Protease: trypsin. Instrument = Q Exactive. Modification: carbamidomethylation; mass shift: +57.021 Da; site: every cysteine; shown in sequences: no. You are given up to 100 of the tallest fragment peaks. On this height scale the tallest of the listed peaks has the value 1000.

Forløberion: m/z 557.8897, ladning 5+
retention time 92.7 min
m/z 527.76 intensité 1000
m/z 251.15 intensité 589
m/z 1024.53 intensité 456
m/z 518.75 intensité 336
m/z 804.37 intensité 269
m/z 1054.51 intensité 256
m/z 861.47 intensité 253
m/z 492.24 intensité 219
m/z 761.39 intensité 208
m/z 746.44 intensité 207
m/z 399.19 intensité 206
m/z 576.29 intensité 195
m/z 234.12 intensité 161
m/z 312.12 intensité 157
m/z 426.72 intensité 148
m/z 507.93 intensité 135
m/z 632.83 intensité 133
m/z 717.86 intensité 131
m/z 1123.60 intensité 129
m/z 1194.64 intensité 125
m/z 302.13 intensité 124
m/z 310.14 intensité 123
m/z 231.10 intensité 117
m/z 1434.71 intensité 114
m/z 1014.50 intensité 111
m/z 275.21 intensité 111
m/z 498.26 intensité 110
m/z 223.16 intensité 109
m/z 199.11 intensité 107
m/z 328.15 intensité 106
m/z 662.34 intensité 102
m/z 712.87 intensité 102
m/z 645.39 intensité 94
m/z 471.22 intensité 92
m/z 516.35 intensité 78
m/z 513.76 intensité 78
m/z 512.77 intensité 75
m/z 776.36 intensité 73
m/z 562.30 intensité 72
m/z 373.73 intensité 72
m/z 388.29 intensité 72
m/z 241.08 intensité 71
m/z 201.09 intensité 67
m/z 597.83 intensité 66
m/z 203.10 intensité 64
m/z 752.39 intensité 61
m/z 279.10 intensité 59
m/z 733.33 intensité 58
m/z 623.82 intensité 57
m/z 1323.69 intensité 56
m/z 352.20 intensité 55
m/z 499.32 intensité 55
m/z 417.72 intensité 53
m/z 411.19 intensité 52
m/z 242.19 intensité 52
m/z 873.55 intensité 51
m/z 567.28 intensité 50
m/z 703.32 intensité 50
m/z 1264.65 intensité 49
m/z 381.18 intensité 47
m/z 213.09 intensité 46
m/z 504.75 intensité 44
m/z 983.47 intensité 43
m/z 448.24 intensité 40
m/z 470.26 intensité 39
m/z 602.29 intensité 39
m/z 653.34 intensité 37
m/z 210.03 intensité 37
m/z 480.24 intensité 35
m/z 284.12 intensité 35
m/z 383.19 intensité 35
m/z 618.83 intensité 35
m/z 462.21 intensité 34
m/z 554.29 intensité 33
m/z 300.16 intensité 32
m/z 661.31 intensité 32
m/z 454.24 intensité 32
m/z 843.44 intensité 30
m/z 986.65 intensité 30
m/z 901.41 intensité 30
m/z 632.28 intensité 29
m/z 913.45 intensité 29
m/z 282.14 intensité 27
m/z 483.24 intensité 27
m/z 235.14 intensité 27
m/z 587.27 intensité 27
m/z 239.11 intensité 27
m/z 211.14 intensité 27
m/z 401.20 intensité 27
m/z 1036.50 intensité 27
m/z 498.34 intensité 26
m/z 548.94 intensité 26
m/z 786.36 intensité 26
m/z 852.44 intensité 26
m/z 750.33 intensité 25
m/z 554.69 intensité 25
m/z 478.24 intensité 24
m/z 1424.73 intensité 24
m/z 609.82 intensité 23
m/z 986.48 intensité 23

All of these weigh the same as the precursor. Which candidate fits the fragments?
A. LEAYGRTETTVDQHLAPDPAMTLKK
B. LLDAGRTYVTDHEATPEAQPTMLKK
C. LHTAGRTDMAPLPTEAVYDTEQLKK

Candidate C. How many b and y ions match? 2 for A, 3 for B and 30 for C.

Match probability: 0.99
Fragment assignments:
275.21 y2
388.29 y3
516.35 y4
645.39 y5
746.44 y6
373.73 y6^2
861.47 y7
1024.53 y8
512.77 y8^2
1123.60 y9
562.30 y9^2
1194.64 y10
597.83 y10^2
1323.69 y11
662.34 y11^2
1424.73 y12
712.87 y12^2
761.39 y13^2
507.93 y13^3
251.15 b2
352.20 b3
852.44 b8
426.72 b8^2
983.47 b9
492.24 b9^2
1054.51 b10
527.76 b10^2
576.29 b11^2
1264.65 b12
632.83 b12^2
498.34 y4-H2O
499.32 y4-NH3
653.34 y11-H2O^2
752.39 y13-H2O^2
417.72 b8-H2O^2
483.24 b9-H2O^2
1036.50 b10-H2O
518.75 b10-H2O^2
567.28 b11-H2O^2
623.82 b12-H2O^2
223.16 a2
554.29 precursor-H2O^5
199.11 int. PT
201.09 int. EA
203.10 int. TE-CO
211.14 int. PL
213.09 int. TE-H2O
231.10 int. TE
239.11 int. HT
242.19 int. LK
279.10 int. YD
282.14 int. EAV-H2O
284.12 int. TEA-H2O
300.16 int. EAV
302.13 int. TEA
310.14 int. PTE-H2O
328.15 int. PTE
399.19 int. PTEA
401.20 int. TEAV
498.26 int. PTEAV